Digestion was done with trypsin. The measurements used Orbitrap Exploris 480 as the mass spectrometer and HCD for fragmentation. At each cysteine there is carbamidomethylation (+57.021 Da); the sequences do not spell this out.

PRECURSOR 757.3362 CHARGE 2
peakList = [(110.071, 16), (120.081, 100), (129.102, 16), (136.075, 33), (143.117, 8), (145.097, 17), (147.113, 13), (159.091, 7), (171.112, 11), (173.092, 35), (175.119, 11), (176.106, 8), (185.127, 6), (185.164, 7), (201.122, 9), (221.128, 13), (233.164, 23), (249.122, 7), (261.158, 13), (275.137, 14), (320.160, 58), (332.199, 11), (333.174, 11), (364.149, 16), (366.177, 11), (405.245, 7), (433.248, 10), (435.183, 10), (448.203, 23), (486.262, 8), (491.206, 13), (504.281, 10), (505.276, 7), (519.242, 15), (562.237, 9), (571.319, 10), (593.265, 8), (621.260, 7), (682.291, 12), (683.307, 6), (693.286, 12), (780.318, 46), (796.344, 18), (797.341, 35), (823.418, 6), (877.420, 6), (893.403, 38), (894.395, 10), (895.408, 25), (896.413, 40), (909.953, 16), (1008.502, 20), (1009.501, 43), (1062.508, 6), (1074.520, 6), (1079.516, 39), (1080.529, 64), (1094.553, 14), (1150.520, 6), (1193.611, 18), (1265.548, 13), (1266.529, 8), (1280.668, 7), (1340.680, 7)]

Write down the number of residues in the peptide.
Number of residues: 14.

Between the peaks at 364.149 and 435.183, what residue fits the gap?
The interval measures 71.034 and matches alanine (A), residue mass 71.037.

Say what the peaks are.
120.081,F immonium
129.102,y1-18
147.113,y1
159.091,W immonium
221.128,a2
249.122,b2
364.149,b3
435.183,b4
491.206,y5
562.237,y6
621.260,b5
693.286,y7
780.318,y8
893.403,y9
1150.520,y11
1265.548,y12

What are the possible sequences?
FTDAWLSMAGN[Deamidated]GDK, probability 90%

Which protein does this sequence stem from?
Probable periplasmic binding protein of glycerol tranporter (pRL90080, Q1M8Q0, Rhizobium johnstonii), residues 254 to 267; the same sequence is also encoded elsewhere (other genes: 13).

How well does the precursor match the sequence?
The error is +1.6 ppm relative to the theoretical m/z of 757.3350.

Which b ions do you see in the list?
b2, b3, b4 and b5.

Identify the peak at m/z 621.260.
That peak, m/z 621.260, is b5: the first 5 residues (FTDAW), charge 1+.